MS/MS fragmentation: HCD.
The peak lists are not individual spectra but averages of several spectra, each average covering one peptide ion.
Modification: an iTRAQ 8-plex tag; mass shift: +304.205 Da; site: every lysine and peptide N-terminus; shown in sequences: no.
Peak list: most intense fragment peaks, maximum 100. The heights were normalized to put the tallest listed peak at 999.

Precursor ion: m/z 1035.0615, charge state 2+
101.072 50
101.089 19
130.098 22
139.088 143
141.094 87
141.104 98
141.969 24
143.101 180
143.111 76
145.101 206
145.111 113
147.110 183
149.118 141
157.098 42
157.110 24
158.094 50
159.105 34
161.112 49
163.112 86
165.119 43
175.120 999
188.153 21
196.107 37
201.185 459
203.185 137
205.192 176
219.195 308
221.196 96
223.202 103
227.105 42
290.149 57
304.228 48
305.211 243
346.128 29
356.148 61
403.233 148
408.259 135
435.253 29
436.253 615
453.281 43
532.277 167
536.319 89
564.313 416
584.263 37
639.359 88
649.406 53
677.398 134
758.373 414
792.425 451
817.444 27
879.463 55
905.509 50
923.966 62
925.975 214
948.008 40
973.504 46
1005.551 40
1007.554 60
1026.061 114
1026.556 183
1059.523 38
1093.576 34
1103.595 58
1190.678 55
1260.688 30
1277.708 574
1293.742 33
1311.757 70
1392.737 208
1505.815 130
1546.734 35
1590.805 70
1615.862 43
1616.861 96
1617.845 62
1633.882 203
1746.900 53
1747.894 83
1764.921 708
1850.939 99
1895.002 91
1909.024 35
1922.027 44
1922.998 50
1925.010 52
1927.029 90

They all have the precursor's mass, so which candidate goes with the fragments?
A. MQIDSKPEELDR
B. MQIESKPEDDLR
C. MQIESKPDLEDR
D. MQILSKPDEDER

A, peptide MQIDSKPEELDR.

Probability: 0.99
Peak annotations:
m/z 175.120: y1
m/z 290.149: y2
m/z 403.233: y3
m/z 532.277: y4
m/z 758.373: y6
m/z 1190.678: y7
m/z 1277.708: y8
m/z 639.359: y8^2+
m/z 1392.737: y9
m/z 1505.815: y10
m/z 1633.882: y11
m/z 817.444: y11^2+
m/z 436.253: b1
m/z 564.313: b2
m/z 677.398: b3
m/z 792.425: b4
m/z 879.463: b5
m/z 1311.757: b6
m/z 1895.002: b11
m/z 948.008: b11^2+
m/z 157.110: y1-H2O
m/z 158.094: y1-NH3
m/z 1260.688: y8-NH3
m/z 1615.862: y11-H2O
m/z 1616.861: y11-NH3
m/z 1293.742: b6-H2O
m/z 408.259: a1
m/z 536.319: a2
m/z 649.406: a3
m/z 1026.061: precursor-H2O^2+
m/z 1026.556: precursor-NH3^2+
m/z 227.105: internal-PE
m/z 356.148: internal-PEE
m/z 584.263: internal-PEELD
m/z 101.072: imm Q
m/z 305.211: cleaved tag
m/z 1617.845: y11-NH3 isotope